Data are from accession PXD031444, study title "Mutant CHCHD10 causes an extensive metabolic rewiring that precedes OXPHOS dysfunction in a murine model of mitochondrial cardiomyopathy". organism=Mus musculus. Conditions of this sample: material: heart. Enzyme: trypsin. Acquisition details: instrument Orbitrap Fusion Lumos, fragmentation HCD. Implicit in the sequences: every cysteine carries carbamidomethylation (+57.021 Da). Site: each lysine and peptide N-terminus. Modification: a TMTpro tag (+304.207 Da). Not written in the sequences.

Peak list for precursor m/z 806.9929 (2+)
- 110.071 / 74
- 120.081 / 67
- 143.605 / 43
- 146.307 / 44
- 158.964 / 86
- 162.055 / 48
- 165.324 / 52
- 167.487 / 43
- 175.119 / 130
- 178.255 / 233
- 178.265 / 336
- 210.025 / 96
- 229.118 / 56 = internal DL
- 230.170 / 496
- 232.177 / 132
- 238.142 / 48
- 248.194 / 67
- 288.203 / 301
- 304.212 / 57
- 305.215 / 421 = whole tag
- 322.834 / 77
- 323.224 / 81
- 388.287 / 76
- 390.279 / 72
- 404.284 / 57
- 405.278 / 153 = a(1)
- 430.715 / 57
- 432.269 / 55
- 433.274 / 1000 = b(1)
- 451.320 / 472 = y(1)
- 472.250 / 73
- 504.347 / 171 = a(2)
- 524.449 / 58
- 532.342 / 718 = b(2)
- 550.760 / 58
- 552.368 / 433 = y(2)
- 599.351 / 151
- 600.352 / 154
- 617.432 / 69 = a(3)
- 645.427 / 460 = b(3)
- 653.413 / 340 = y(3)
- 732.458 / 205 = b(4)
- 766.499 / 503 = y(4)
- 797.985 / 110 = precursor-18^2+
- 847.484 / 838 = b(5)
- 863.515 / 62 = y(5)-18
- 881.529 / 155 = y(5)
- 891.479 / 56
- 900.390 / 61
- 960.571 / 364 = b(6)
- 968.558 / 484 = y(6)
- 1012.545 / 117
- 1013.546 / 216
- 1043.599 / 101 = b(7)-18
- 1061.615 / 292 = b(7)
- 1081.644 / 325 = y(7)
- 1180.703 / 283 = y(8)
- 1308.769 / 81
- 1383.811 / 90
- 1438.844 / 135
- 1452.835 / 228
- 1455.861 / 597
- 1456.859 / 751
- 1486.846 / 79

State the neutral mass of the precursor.
Evaluating 2 × (m/z − 1.00728) gives 1611.971 Da.

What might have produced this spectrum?
QVLSDLTTK [almost certain, 99%]

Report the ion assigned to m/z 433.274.
The peak at m/z 433.274 is assigned to b(1), which represents the first residue (Q), charge 1+.